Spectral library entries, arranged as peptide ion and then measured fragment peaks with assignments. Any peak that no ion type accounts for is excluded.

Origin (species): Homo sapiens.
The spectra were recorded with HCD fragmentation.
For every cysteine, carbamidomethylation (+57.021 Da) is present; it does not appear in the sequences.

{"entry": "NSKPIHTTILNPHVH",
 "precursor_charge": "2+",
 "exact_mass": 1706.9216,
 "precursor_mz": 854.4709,
 "msms": [[110.071, 38, "imm(H)"], [156.077, 100, "y1"], [174.087, 11, "a2"], [198.123, 12, "int(SK-18)"], [202.082, 12, "b2"], [207.124, 49, "int(PH-28)"], [216.134, 41, "int(SK)"], [235.119, 59, "int(PH)"], [237.135, 25, "y2-18"], [255.145, 67, "y2"], [312.167, 22, "b3-18"], [313.151, 19, "b3-17"], [330.178, 11, "b3"], [334.187, 23, "int(PHV)"], [348.203, 24, "int(PIH)"], [392.205, 24, "y3"], [440.237, 16, "b8^2+"], [489.256, 83, "y4"], [540.313, 10, "b5"], [550.300, 11, "int(PIHTT)"], [553.320, 20, "b10^2+"], [584.815, 13, "y10^2+"], [603.299, 18, "y5"], [610.343, 34, "b11^2+"], [649.377, 11, "a6"], [658.868, 11, "b12^2+"], [659.366, 12, "b6-18"], [663.384, 15, "int(PIHTTI)"], [677.373, 19, "b6"], [689.884, 13, "y12^2+"], [716.384, 15, "y6"], [727.399, 21, "b13^2+"], [778.421, 12, "b7"], [930.515, 19, "y8"], [992.551, 10, "b9"], [1013.553, 14, "y9-18"], [1031.563, 34, "y9"], [1105.638, 14, "b10"], [1168.620, 29, "y10"], [1201.670, 11, "b11-18"], [1202.660, 16, "b11-17"], [1219.679, 49, "b11"], [1378.759, 40, "y12"], [1453.790, 11, "b13"]]}
ID confidence: 99%